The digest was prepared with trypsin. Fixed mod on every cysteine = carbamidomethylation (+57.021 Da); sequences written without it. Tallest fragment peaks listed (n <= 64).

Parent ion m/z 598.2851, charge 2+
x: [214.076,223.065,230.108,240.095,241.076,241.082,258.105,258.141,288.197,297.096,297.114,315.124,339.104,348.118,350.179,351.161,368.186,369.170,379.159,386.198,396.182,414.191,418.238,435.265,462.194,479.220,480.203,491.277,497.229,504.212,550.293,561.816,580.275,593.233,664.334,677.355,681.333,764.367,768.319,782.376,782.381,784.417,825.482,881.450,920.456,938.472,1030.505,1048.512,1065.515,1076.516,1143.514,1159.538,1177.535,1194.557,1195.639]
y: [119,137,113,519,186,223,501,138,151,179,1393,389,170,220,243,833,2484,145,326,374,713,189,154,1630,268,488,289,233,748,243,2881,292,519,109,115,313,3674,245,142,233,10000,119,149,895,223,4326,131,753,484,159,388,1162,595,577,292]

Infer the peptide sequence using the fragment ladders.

The precursor sits at m/z 598.2851 with charge 2+, so the neutral mass is 1194.556 Da.

y series, reading in from the C-terminus, initial value water plus a proton (19.018):
y2 288.197: +269.179 = perhaps L/I + R (order unknown)
y3 435.265: +147.068 = F
y4 550.293: +115.028 = D
y5 681.333: +131.040 = M
y6 782.381: +101.048 = T
y7 881.450: +99.069 = V
y8 938.472: +57.022 = G
Last y ion to MH+: 257.09 = perhaps C(+57.02) + P, or E + Q (order unknown)

b-ion series, N-terminus onward, starting at 1.007 (a proton):
b2 258.105: +257.098 = perhaps A + W, or C(+57.02) + P, or E + Q (order unknown)
b3 315.124: +57.019 = G
b4 414.191: +99.067 = V

That gives <gap 257.098>GVTMDF<gap 269.179>; these steps do not settle the rest.

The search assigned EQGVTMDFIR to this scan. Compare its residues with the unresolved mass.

257.098 Da is EQ, whose residues add up to 257.101.
269.179 Da is IR, whose residues add up to 269.185.
Whole peptide: calculated 1194.570 Da, measured 1194.556.

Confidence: very high, 99%
Fragment annotation:
a2 230.11
b2-H2O 240.10
b2-NH3 241.08
b2 258.11
int(GVT) 258.14
y2 288.20
b3-H2O 297.11
b3 315.12
int(TMD) 348.12
a4 386.20
b4-H2O 396.18
b4 414.19
y3-NH3 418.24
y3 435.27
b5-H2O 497.23
y4 550.29
y5 681.33
y6-H2O 764.37
y6 782.38
y7 881.45
y8-H2O 920.46
y8 938.47
y9-H2O 1048.51